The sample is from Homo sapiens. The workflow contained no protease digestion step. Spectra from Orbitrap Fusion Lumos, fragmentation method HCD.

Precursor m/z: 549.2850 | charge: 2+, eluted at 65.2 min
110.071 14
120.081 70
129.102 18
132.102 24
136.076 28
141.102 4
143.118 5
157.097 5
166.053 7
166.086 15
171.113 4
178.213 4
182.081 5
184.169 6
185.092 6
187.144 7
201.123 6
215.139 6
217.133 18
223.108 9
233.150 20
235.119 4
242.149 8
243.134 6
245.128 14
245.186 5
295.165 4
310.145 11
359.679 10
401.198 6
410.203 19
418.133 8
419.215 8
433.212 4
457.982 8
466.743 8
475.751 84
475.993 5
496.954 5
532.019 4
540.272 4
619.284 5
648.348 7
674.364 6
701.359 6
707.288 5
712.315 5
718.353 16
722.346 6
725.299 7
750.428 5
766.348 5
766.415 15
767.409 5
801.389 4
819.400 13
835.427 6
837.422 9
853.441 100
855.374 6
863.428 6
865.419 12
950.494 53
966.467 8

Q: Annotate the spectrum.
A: 132.102 is y1; 233.150 is y2; 766.415 is y6; 853.441 is y7; 950.494 is y8; 475.751 is y8 2+; 245.128 is b2; 766.348 is b6; 865.419 is b7; 433.212 is b7 2+; 966.467 is b8; 215.139 is y2-H2O; 835.427 is y7-H2O; 466.743 is y8-H2O 2+; 217.133 is a2; 837.422 is a7; 157.097 is int(PS-CO); 185.092 is int(PS); 201.123 is int(VT); 619.284 is int(PSYRD); 718.353 is int(PSYRDV); 120.081 is imm. F; 136.076 is imm. Y

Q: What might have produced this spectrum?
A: FPSYRDVTL
Conf.: 99%